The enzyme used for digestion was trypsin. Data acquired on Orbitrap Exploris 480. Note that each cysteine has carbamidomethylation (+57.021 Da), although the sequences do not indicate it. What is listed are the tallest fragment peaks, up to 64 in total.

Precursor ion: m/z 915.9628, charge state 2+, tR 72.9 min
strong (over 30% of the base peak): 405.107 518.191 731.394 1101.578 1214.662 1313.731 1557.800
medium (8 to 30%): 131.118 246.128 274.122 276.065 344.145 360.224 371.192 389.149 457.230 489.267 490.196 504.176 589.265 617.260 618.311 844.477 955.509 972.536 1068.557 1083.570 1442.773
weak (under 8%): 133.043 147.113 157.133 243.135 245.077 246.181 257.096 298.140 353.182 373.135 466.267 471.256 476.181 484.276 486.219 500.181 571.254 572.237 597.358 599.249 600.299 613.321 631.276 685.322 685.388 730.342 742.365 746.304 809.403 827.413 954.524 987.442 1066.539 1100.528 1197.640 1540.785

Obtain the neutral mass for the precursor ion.
1829.911 Da, from (m/z − 1.00728) × 2.

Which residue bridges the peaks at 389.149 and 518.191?
gap=129.042; residue=glutamate (E); residue mass=129.043

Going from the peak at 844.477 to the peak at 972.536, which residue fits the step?
The gap comes to 128.059. The residue that fits is glutamine (Q), residue mass 128.059.

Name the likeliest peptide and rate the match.
1) LCDEVIEQLLEENVK [99%]

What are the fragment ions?
imm(C(cam)) = 133.04, y1 = 147.11, int. IE = 243.14, int. DE = 245.08, a2 = 246.13, y2 = 246.18, b2 = 274.12, int. CD = 276.07, int. DEV = 344.15, int. IEQ-H2O = 353.18, y3 = 360.22, int. IEQ = 371.19, int. EEN = 373.14, b3 = 389.15, int. CDE = 405.11, int. DEVI = 457.23, y4-H2O = 471.26, int. IEQL = 484.28, int. LEEN = 486.22, y4 = 489.27, a4 = 490.20, b4-H2O = 500.18, int. CDEV = 504.18, b4 = 518.19, a5 = 589.27, b5-H2O = 599.25, y5-H2O = 600.30, b5 = 617.26, y5 = 618.31, b6 = 730.34, y6 = 731.39, y7 = 844.48, y8-H2O = 954.52, y8-NH3 = 955.51, y8 = 972.54, b8 = 987.44, y9-H2O = 1083.57, b9 = 1100.53, y9 = 1101.58, y10-NH3 = 1197.64, y10 = 1214.66, y11 = 1313.73, y12 = 1442.77, y13-NH3 = 1540.79, y13 = 1557.80

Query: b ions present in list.
b2, b3, b4, b5, b6, b8 and b9.

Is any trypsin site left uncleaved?
No missed cleavages.